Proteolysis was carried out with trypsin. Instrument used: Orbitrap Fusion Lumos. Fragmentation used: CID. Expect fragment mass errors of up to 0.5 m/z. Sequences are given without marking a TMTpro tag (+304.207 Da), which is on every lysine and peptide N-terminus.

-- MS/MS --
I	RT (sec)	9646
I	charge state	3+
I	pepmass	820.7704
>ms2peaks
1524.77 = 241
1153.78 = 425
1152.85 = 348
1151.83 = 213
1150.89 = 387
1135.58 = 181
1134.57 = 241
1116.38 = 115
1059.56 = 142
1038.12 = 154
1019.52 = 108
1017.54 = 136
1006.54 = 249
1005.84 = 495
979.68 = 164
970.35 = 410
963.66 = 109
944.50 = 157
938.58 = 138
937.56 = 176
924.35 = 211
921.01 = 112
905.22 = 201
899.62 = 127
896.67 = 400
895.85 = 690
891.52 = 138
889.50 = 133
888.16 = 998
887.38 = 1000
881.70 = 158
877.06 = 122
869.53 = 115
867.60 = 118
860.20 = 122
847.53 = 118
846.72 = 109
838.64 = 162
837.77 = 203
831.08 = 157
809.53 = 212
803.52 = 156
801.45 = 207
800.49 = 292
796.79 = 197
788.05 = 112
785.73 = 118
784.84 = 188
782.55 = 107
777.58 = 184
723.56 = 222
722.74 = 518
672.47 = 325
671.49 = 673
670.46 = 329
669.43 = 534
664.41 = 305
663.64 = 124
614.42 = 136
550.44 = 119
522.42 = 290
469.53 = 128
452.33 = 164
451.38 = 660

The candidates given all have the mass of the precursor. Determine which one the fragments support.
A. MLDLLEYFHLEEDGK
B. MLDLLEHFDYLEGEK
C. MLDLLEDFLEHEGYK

Answer: C

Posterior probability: 99%
Annotated peaks: y1 = 451.38; y1+i = 452.33; y5^2 = 469.53; y2 = 614.42; b3 = 664.41; y3 = 671.49; y3+i = 672.47; b4 = 777.58; y4 = 800.49; b11^2 = 831.08; b12^2 = 895.85; b13^2 = 924.35; y5 = 937.56; b14^2 = 1005.84; b6 = 1019.52; b7 = 1134.57; b7+i = 1135.58